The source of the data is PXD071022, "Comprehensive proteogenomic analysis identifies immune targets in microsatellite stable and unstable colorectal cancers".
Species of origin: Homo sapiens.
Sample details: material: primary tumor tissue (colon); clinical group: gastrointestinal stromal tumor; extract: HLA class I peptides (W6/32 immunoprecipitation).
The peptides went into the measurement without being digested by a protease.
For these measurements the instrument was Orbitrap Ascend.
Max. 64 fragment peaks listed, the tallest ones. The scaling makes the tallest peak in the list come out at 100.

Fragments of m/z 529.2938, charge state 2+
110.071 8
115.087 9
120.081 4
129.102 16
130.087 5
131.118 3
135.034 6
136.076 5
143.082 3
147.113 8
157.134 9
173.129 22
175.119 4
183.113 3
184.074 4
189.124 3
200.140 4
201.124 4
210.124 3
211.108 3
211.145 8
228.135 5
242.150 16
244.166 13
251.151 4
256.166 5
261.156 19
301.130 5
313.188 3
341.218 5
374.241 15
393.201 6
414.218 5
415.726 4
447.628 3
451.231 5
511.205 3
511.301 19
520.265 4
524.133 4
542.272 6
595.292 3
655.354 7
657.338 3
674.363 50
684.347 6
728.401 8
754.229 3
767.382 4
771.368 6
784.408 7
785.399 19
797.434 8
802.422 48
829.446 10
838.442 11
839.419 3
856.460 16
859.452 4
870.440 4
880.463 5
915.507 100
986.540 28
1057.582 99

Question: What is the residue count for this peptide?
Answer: Its length is 9 residues.

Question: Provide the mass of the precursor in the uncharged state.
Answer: 1056.573 Da, calculated as (m/z − 1.00728) × 2.

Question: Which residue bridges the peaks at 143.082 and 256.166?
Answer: The match is leucine or isoleucine (L/I): gap 113.084, residue mass 113.084.

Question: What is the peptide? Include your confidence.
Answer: AALQYHINK - 0.99

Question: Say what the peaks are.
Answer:
m/z 110.07: immonium H
m/z 115.09: a2
m/z 129.10: y1-H2O
m/z 130.09: y1-NH3
m/z 136.08: immonium Y
m/z 143.08: b2
m/z 147.11: y1
m/z 200.14: internal IN-CO
m/z 228.14: internal IN
m/z 242.15: internal LQ
m/z 251.15: internal HI
m/z 256.17: b3
m/z 261.16: y2
m/z 301.13: internal YH
m/z 313.19: internal ALQ
m/z 374.24: y3
m/z 393.20: y6-NH3^2
m/z 511.30: y4
m/z 542.27: internal LQYH
m/z 657.34: y5-NH3
m/z 674.36: y5
m/z 684.35: b6
m/z 785.40: y6-NH3
m/z 797.43: b7
m/z 802.42: y6
m/z 915.51: y7
m/z 986.54: y8
m/z 1057.58: parent

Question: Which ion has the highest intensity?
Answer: m/z 915.507 represents y7, namely the last 7 residues (LQYHINK), charge 1+.

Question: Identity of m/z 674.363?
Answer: m/z 674.363: y5, the last 5 residues (YHINK), charge 1+.

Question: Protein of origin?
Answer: Fermitin family homolog 2 (FERMT2, Q96AC1), residues 318 to 326; number of other genes with the same peptide: 1.

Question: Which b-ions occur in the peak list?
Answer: b2, b3, b6 and b7.